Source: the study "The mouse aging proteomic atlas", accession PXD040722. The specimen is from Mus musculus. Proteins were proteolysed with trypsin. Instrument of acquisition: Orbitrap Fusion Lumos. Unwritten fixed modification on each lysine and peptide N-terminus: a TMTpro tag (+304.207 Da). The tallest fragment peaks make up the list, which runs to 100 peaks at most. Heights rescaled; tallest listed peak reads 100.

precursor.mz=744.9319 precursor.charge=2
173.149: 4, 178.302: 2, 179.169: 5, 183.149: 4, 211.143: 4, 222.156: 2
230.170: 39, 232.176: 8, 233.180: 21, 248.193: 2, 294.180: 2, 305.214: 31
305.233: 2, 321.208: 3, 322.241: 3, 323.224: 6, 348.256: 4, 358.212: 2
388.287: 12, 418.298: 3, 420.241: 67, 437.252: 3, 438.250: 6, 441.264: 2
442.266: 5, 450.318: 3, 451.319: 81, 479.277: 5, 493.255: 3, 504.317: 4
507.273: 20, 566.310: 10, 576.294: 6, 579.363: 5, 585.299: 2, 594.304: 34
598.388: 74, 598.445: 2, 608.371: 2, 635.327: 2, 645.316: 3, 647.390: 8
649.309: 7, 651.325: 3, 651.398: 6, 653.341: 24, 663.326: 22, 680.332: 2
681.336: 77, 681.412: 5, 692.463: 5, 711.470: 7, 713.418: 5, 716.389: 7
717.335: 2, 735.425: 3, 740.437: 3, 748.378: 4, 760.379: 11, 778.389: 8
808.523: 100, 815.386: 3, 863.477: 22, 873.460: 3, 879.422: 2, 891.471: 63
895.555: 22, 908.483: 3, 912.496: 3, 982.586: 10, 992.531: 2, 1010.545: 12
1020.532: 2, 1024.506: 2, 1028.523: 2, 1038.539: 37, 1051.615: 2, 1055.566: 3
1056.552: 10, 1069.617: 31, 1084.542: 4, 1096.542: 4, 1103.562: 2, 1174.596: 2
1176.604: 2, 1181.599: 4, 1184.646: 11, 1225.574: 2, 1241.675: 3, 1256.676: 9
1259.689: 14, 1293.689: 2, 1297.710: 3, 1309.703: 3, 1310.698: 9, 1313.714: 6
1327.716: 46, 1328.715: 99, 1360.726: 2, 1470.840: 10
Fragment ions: [(451.319, "y1 +K"), (598.388, "y2 +F"), (711.470, "y3 +I"), (808.523, "y4 +P"), (895.555, "y5 +S"), (982.586, "y6 +S"), (1069.617, "y7 +S"), (420.241, "b1 +D"), (507.273, "b2 +S"), (594.304, "b3 +S"), (681.336, "b4 +S"), (778.389, "b5 +P"), (891.471, "b6 +I"), (1038.539, "b7 +F"), (1051.615, "y7-H2O"), (576.294, "b3-H2O"), (663.326, "b4-H2O"), (760.379, "b5-H2O"), (873.460, "b6-H2O"), (1020.532, "b7-H2O"), (479.277, "a2"), (566.310, "a3"), (653.341, "a4"), (863.477, "a6"), (1010.545, "a7"), (183.149, "internal PI-CO"), (211.143, "internal PI"), (358.212, "internal PIF"), (305.214, "intact tag")]
Call: DSSSPIFK (prob. 99%)
Molecular formula: C55[13C]14H111N11[15N]4O20 | Monoisotopic mass: 1487.8481 Da | Precursor error: +0.8 ppm | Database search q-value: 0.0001 | From protein: Laminin subunit alpha-3 (Lama3, Q61789) | Residues: 2827-2834 | Residues whose order the peaks leave open: none